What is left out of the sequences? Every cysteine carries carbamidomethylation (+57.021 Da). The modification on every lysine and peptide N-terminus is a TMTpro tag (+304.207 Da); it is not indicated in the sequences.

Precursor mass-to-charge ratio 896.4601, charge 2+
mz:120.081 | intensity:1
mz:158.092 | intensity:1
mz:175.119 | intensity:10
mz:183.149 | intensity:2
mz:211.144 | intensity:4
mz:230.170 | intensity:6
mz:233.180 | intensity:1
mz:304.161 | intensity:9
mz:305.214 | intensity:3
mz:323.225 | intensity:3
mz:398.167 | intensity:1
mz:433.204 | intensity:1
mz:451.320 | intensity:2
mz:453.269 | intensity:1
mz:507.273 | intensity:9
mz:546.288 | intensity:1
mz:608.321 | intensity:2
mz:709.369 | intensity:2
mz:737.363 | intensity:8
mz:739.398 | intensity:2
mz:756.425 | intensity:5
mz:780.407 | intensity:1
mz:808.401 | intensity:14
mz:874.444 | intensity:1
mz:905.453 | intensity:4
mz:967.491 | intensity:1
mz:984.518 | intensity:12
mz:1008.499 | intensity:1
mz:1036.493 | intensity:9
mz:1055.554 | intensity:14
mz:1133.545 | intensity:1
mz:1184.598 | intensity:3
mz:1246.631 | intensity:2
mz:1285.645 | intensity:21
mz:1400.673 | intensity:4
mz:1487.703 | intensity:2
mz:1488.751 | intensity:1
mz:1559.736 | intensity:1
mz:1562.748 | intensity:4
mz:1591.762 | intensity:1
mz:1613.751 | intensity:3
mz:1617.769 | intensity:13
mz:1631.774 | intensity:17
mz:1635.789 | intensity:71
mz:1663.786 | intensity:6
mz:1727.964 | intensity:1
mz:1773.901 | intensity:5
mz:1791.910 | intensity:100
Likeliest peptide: SDTEAPMPLIEER
Chance of being right: 99%
Precursor mass error: +0.6 ppm; Share of listed intensity explained: 63%; Bond coverage: 12 of 12; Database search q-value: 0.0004; Source protein: Queuosine 5'-phosphate N-glycosylase/hydrolase (CUNH9orf64, A0A9F2WFL8); Taxon: Python bivittatus; Stretches of unproven order: none
Annotation: 175.119 is y1 +R, 304.161 is y2 +E, 433.204 is y3 +E, 546.288 is y4 +I, 756.425 is y6 +PL, 984.518 is y8 +PM, 1055.554 is y9 +A, 1184.598 is y10 +E, 1285.645 is y11 +T, 1400.673 is y12 +D, 507.273 is b2 +SD, 608.321 is b3 +T, 737.363 is b4 +E, 808.401 is b5 +A, 905.453 is b6 +P, 1036.493 is b7 +M, 1133.545 is b8 +P, 1246.631 is b9 +L, 1488.751 is b11 +IE, 158.092 is y1-NH3, 739.398 is y6-NH3, 967.491 is y8-NH3, 709.369 is a4, 780.407 is a5, 1008.499 is a7, 1791.910 is p, 453.269 is internal PLIE, 305.214 is intact tag

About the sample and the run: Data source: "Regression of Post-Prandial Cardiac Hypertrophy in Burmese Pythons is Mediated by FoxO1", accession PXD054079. The biological material was derived from Python bivittatus. The proteins were cleaved with trypsin. Analysis was carried out on Q Exactive HF-X. Note that fragments of known charge are reported as if singly charged.